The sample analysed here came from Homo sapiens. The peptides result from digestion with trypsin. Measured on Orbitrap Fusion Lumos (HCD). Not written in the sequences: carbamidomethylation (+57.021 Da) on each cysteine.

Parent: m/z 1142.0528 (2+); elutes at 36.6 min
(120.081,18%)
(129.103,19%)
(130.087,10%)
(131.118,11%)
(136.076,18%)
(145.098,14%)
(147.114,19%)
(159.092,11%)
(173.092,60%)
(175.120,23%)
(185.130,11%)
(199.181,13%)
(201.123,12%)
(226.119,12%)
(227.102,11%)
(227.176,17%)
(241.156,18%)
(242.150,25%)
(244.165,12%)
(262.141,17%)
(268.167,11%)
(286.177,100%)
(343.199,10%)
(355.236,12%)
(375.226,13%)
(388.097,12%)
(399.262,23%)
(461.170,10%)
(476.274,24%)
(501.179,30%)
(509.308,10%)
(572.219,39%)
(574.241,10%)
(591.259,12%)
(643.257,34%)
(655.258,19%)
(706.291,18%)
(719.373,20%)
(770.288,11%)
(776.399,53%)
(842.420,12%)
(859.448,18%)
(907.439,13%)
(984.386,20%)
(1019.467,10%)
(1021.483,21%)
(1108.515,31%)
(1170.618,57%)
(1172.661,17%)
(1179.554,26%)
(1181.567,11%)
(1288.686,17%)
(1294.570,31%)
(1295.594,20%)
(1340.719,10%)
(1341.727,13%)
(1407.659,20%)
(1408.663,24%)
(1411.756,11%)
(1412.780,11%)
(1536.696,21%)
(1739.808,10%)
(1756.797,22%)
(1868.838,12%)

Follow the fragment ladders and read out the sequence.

Precursor m/z 1142.0528 at 2+ works out to 2282.091 Da neutral mass.

Starting from water plus a proton (19.018), the y series reads from the C-terminus:
y1 147.114: +128.096 = K
y2 262.141: +115.027 = D
y3 375.226: +113.085 = L/I
y4 476.274: +101.048 = T
y6 719.373: +243.099 = possibly D + Q, or E + N, or G + W
y7 776.399: +57.026 = G
y8 907.439: +131.040 = M
y9 1021.483: +114.044 = N
y10 1108.515: +87.032 = S
y11 1179.554: +71.039 = A
y12 1294.570: +115.016 = D
y13 1407.659: +113.089 = L/I
y14 1536.696: +129.037 = E
y16 1756.797: +220.101 = possibly G + Y
Going from the last y ion to the whole peptide (MH+): 526.30 = an open gap

Starting from a proton (1.007), the b series reads from the N-terminus:
b2 173.092: +172.085 = possibly A + T
b3 286.177: +113.085 = L/I
b4 399.262: +113.085 = L/I

The complement of y 1756.797 lies 128.05 from b 399.262: Q

What the steps support is [172.085]LLQ[220.101]ELDASNMG[243.099]TLDK; they leave the rest open. Each L may be isoleucine.

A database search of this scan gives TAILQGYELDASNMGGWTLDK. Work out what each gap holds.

172.085 Da is TA, whose residues add up to 172.085.
220.101 Da is GY, whose residues add up to 220.085.
243.099 Da is GW, whose residues add up to 243.101.
The whole peptide comes to 2282.089 Da, against 2282.091 measured.

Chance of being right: 99%
Explained peaks:
286.18,b(3)
173.09,b(2)
776.40,y(7)
1294.57,y(12)
1108.52,y(10)
1179.55,y(11)
242.15,internal LQ
476.27,y(4)
1408.66,y(13) isotope
399.26,b(4)
1756.80,y(16)
1021.48,y(9)
1536.70,y(14)
719.37,y(6)
1407.66,y(13)
129.10,y(1)-18
147.11,y(1)
136.08,imm Y
227.18,internal IL
262.14,y(2)
145.10,a(2)
375.23,y(3)
907.44,y(8)
199.18,internal IL-28
355.24,internal ILQ
159.09,imm W
268.17,b(3)-18
185.13,internal AI
130.09,y(1)-17
509.31,b(5)-18